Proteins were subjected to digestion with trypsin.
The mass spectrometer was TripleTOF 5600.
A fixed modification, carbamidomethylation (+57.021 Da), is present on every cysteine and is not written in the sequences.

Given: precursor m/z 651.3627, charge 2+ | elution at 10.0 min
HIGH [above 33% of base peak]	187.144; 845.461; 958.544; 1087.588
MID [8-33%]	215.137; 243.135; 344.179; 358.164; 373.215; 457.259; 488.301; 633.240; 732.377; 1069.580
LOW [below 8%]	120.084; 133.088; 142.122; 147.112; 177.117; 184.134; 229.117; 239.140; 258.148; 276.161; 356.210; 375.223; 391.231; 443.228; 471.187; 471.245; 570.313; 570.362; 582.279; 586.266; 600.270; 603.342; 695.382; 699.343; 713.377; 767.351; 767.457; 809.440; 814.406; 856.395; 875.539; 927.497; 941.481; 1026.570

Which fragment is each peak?
ion	m/z
y1	147.11
y3	375.22
y4	488.30
y5	603.34
y6	732.38
y7	845.46
y8	958.54
y9	1087.59
b2	215.14
b3	344.18
b4	457.26
b7	814.41
b8	927.50
b9	1026.57
y2-H2O	258.15
y9-H2O	1069.58
a2	187.14
DL internal	229.12
LE internal	243.14
ILED internal	471.25

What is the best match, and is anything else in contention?
TLEILEDLVEK
Confidence: 0.99